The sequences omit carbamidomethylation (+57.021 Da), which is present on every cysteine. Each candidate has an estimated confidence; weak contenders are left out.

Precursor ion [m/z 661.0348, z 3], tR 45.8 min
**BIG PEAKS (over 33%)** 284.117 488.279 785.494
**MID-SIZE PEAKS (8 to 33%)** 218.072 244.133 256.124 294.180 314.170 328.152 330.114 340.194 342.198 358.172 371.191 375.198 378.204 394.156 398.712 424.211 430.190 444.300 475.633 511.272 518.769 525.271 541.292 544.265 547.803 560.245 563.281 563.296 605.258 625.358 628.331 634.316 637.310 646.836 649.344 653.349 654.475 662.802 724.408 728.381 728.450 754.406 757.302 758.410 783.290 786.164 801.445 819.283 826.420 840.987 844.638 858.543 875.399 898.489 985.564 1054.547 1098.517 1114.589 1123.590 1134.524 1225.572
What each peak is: y(3) = 375.198 | y(4) = 488.279 | y(7) = 785.494 | y(9) = 985.564 | y(10) = 1114.589 | y(16)^2+ = 840.987 | y(17)^2+ = 898.489 | b(7) = 653.349 | b(8) = 754.406 | b(11)^2+ = 563.296 | y(3)-17 = 358.172 | b(13)-17^2+ = 646.836 | EAL internal = 314.170
ID: GKDPAAITLEEALALIAER (very strong)
Modified residues: none | Calculated mass: 1980.0892 Da | Bonds covered: 10 of 18 | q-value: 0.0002 | Organism: Caulobacter vibrioides

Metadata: This sample is of Caulobacter vibrioides NA1000 origin. Recorded for this sample: strain: NA1000; material: whole cells. For digestion, trypsin was used. MS used: timsTOF Pro.